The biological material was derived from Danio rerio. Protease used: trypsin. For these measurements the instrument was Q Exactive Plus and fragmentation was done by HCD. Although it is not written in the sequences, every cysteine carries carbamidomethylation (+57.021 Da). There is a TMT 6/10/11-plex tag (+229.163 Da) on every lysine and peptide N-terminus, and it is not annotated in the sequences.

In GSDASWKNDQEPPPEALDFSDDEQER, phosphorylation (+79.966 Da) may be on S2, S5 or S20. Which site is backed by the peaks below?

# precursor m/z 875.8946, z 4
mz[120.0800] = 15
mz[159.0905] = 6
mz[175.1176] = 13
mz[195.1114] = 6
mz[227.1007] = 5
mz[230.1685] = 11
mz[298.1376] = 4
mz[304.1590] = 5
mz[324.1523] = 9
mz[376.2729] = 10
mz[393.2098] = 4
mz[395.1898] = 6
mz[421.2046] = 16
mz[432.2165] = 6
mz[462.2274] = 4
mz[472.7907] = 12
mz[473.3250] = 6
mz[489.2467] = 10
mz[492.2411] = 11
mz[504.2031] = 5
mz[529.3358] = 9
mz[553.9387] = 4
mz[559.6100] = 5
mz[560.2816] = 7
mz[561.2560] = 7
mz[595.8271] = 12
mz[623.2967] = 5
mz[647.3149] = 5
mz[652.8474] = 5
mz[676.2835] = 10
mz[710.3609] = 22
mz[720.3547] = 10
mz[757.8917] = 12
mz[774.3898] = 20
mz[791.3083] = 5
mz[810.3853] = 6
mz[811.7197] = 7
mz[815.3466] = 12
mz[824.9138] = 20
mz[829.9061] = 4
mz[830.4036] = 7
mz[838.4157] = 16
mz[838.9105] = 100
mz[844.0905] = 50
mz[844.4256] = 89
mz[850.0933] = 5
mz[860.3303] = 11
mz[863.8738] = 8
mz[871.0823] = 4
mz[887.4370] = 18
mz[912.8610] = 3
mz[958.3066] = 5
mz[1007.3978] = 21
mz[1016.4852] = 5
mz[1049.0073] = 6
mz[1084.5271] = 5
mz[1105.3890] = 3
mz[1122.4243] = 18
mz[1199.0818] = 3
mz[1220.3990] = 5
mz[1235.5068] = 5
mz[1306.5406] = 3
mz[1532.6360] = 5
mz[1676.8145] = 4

Localized to S20: GSDASWKNDQEPPPEALDFS(ph)DDEQER. S20, not S5, is consistent with b9^2+ at 710.3609, b10^2+ at 774.3898 and b11^2+ at 838.9105. The evidence from b9^2+ at 710.3609, b10^2+ at 774.3898 and b11^2+ at 838.9105 fits S20 and not S2.

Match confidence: 99%
Explained peaks:
ion	m/z
F immonium	120.0800
W immonium	159.0905
y1	175.1176
int(PP)	195.1114
int(EP)	227.1007
intact tag	230.1685
int(PEA)	298.1376
y2	304.1590
int(EPP)	324.1523
int(PPEA)	395.1898
int(EPPP)	421.2046
y3	432.2165
b3	489.2467
int(PPPEA)	492.2411
y8-H3PO4^2+	504.2031
b4	560.2816
y4	561.2560
b7^2+	595.8271
int(PPEALD)	623.2967
b5	647.3149
b8^2+	652.8474
y5	676.2835
b9^2+	710.3609
b10^2+	774.3898
y6	791.3083
y14-H3PO4^2+	815.3466
b11-H2O^2+	829.9061
b11-NH3^2+	830.4036
b11^2+	838.9105
y7-H3PO4	860.3303
y15-H3PO4^2+	863.8738
b12^2+	887.4370
y15^2+	912.8610
y7	958.3066
y8-H3PO4	1007.3978
b15^2+	1049.0073
b16^2+	1084.5271
y9-H3PO4	1122.4243
y9	1220.3990
y10-H3PO4	1235.5068
y11-H3PO4	1306.5406
y13-H3PO4	1532.6360
b11	1676.8145